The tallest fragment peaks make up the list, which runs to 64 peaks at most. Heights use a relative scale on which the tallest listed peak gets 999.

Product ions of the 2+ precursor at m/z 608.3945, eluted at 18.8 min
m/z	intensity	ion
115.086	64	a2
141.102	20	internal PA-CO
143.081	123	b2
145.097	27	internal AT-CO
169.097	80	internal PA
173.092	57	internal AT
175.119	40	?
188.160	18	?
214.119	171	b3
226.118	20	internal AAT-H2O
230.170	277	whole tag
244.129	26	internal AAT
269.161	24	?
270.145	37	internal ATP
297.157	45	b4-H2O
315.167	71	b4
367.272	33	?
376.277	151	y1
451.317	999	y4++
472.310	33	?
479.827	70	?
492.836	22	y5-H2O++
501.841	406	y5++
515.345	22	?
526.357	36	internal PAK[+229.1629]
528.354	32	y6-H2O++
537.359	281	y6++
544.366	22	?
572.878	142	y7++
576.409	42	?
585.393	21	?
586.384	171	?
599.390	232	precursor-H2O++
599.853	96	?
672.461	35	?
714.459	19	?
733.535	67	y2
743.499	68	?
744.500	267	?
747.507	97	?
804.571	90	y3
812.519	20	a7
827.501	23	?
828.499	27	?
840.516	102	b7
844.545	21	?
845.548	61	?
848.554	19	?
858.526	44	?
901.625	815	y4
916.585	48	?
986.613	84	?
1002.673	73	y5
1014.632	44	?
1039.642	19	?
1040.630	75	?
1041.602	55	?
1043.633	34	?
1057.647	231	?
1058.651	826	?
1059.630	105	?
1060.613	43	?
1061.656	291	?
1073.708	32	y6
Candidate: AAATPAK[+229.1629]K[+229.1629]
Estimated confidence: confident
Other possibilities: none close
Molecular formula: C49[13C]8H100N12[15N]2O14
Calculated mass: 1214.7753 Da
Precursor error: -0.7 ppm
Matched intensity: 59%
Taxon: Homo sapiens
Stretches of unproven order: none

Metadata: The sample derives from Homo sapiens. Sample conditions: material: cultured cells. The proteins underwent trypsin digestion. Which instrument and fragmentation? Orbitrap Fusion Lumos and HCD.